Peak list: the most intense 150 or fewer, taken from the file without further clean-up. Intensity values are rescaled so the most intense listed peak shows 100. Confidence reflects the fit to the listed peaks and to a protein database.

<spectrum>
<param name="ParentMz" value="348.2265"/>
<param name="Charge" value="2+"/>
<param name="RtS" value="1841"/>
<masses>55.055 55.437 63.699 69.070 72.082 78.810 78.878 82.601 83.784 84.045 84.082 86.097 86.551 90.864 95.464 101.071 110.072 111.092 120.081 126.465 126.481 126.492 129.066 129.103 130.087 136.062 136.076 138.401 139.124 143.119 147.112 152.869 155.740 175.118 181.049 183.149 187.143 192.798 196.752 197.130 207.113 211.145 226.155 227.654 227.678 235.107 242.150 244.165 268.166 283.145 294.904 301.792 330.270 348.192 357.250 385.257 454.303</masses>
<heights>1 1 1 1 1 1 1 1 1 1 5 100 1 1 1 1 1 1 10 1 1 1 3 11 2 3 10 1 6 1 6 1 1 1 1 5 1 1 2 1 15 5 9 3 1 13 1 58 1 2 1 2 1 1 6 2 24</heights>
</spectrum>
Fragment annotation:
84.082 immonium K-NH3
86.097 immonium L/I
101.071 a2
129.066 b2
129.103 y1-H2O
130.087 y1-NH3
147.112 y1
183.149 internal-IP-CO
211.145 internal-IP
226.155 y2-H2O
227.654 y4^2+
242.150 b3
244.165 y2
268.166 internal-GIP
357.250 y3
454.303 y4
Assignment: AGIPLPK (very strong)
Modified residues: none
Share of listed intensity explained: 73%
Bonds covered: 5 of 6
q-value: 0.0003
Observed mass: 694.438 Da

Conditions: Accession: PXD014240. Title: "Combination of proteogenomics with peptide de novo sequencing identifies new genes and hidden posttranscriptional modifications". Sample species: Sordaria macrospora. Experimental condition: strain: R19027 (wild type); genotype: wild type; genome: PRJNA391581; material: mycelium; time: 7 days; medium: BMM liquid medium; method: trypsin digestion, pH 8. The digest was prepared with trypsin.